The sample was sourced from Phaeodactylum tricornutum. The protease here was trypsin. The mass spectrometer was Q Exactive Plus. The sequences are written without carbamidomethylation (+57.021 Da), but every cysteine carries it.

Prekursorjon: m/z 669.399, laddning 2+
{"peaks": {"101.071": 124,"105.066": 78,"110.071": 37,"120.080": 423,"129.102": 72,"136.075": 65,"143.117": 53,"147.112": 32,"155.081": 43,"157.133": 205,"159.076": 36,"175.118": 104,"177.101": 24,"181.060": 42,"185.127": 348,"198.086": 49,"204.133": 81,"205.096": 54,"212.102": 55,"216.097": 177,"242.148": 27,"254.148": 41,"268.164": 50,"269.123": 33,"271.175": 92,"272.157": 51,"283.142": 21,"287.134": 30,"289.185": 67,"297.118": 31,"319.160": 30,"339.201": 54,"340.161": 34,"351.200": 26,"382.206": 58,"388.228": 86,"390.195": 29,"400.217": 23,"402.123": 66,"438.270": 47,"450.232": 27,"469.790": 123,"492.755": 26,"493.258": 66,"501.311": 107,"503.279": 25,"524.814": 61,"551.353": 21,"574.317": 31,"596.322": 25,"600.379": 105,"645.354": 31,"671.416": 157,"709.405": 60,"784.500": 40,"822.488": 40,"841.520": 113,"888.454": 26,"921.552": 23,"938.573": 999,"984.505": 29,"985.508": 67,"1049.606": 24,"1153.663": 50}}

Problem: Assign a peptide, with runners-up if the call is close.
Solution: LASQPGLAVIGGVR
How sure: very high, 99%

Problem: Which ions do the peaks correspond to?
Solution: y1 +R 175.118; y4 +GGV 388.228; y5 +I 501.311; y6 +V 600.379; y7 +A 671.416; y8 +L 784.500; y9 +G 841.520; y10 +P 938.573; y10(2+) 469.790; y12 +SQ 1153.663; b2 +LA 185.127; b3 +S 272.157; b4 +Q 400.217; y10-17 921.552; y11-17 1049.606; b3-18 254.148; b4-18 382.206; a2 157.133; int PG 155.081; int AS 159.076; int SQ-18 198.086; int SQ 216.097; int GLA 242.148; int PGL 268.164; int ASQ-18 269.123; int ASQ 287.134; int PGLA 339.201; int PGLAV 438.270; int PGLAVI 551.353; imm Q 101.071
Likely interfering peptide: FGFPNQAALADGK/2 at m/z 668.34, with y1 147.112; y2 204.133; b2 205.096; y3 319.160; y4 390.195; y5 503.279; y6 574.317; y7 645.354; y10 984.505